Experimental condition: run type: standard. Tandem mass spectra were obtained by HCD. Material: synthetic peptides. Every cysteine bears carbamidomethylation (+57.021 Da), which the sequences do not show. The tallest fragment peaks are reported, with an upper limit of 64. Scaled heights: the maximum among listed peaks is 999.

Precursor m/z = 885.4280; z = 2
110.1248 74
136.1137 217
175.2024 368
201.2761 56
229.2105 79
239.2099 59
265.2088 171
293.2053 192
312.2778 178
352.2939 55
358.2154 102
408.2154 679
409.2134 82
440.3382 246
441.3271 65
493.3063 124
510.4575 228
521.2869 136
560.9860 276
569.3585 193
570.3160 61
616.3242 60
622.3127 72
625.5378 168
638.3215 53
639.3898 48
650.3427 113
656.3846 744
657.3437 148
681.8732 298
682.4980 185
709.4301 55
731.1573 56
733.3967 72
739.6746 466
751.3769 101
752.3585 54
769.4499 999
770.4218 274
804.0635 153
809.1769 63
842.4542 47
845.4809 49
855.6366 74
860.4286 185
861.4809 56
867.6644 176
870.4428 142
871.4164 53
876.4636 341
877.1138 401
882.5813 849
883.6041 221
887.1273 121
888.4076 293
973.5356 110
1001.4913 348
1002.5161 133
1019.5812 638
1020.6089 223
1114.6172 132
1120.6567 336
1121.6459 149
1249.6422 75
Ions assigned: 1249.6422 = y10; 681.8732 = y11 2+; 751.3769 = y6-H2O; 752.3585 = y6-NH3; 1002.5161 = y8-NH3; 616.3242 = y10-H2O 2+
ID: YEDLETHLLSEQHR
Chance of being right: 60%